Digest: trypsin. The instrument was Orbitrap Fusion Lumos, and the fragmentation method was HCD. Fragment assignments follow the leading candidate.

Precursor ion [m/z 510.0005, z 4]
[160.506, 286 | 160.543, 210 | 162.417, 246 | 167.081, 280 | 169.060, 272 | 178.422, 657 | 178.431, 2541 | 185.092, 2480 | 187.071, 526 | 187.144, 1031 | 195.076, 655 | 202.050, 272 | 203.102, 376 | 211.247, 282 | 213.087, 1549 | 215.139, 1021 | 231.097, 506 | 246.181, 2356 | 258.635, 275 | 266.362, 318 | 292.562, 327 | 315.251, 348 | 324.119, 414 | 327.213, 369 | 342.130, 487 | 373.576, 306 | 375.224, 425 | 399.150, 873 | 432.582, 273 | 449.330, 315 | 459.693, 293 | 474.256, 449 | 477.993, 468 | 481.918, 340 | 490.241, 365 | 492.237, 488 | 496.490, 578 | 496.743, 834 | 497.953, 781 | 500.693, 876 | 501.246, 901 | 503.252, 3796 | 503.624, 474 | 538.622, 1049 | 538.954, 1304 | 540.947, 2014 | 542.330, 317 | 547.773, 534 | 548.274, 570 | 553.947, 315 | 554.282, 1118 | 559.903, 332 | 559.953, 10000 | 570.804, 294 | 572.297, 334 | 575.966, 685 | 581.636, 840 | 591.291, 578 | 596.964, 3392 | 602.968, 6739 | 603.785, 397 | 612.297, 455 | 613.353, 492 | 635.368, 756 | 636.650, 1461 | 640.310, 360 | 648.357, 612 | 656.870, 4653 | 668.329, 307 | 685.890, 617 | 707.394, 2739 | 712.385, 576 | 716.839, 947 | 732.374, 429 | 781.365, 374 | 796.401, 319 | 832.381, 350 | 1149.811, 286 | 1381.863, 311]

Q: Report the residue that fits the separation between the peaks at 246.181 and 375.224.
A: The gap equals 129.043 and corresponds to glutamate (E), which has a residue mass of 129.043.

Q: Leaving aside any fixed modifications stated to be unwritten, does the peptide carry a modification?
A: Yes, record oxidation on M9.

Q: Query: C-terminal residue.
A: Lysine, K.

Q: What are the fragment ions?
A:
- 246.181: y2 +VK
- 375.224: y3 +E
- 732.374: y6 +DLE
- 474.256: y8^2+ +SK
- 547.773: y9^2+ +M[+15.9949]
- 612.297: y10^2+ +E
- 503.252: y12^3+ +RQ
- 540.947: y13^3+ +L
- 559.953: y14^3+ +G
- 602.968: y15^3+ +E
- 636.650: y16^3+ +T
- 231.097: b2 +ET
- 603.785: y10-NH3^2+
- 213.087: b2-H2O
- 342.130: b3-H2O
- 399.150: b4-H2O
- 668.329: b6-H2O
- 796.401: b7-H2O
- 203.102: a2
- 169.060: internal EG-H2O
- 187.071: internal EG
- 327.213: internal GLR
- 548.274: y9^2+ 13C

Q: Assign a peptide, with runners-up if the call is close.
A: {"ETEGLRQEM[+15.9949]SKDLEEVK": "high"}

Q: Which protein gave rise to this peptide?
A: Apolipoprotein A-I (APOA1, P02647), residues 102 to 118.

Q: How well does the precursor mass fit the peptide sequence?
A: Taking 510.0006 as the calculated m/z, the error equals -0.1 ppm.